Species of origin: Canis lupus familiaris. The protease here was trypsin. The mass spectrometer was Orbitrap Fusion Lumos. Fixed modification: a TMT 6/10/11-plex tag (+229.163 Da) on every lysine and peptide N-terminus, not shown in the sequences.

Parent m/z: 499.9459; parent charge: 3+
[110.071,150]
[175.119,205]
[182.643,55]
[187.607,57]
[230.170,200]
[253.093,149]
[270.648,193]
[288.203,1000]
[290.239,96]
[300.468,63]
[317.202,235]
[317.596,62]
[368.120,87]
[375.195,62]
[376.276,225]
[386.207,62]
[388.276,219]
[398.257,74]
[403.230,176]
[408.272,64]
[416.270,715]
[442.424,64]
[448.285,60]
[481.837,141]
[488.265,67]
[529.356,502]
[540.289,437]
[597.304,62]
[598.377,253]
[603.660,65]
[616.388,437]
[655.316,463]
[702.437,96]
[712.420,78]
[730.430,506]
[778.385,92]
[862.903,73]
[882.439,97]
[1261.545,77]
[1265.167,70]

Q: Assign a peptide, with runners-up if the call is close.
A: SVLSNIDHDLR, confident, 99%

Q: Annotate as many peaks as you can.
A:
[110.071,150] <imm. H>
[175.119,205] <y1>
[182.643,55] <none>
[187.607,57] <none>
[230.170,200] <intact tag>
[253.093,149] <internal DH>
[270.648,193] <y4(2+)>
[288.203,1000] <y2>
[290.239,96] <none>
[300.468,63] <none>
[317.202,235] <b1>
[317.596,62] <none>
[368.120,87] <internal DHD>
[375.195,62] <none>
[376.276,225] <none>
[386.207,62] <y3-17>
[388.276,219] <a2>
[398.257,74] <b2-18>
[403.230,176] <y3>
[408.272,64] <none>
[416.270,715] <b2>
[442.424,64] <none>
[448.285,60] <none>
[481.837,141] <none>
[488.265,67] <none>
[529.356,502] <b3>
[540.289,437] <y4>
[597.304,62] <b9-17(2+)>
[598.377,253] <b4-18>
[603.660,65] <none>
[616.388,437] <b4>
[655.316,463] <y5>
[702.437,96] <a5>
[712.420,78] <b5-18>
[730.430,506] <b5>
[778.385,92] <none>
[862.903,73] <none>
[882.439,97] <y7>
[1261.545,77] <none>
[1265.167,70] <none>

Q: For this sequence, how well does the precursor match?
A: The expected m/z is 499.9456, making the error +0.6 ppm.

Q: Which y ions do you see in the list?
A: y1, y2, y3, y4, y5 and y7.

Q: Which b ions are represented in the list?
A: b1, b2, b3, b4 and b5.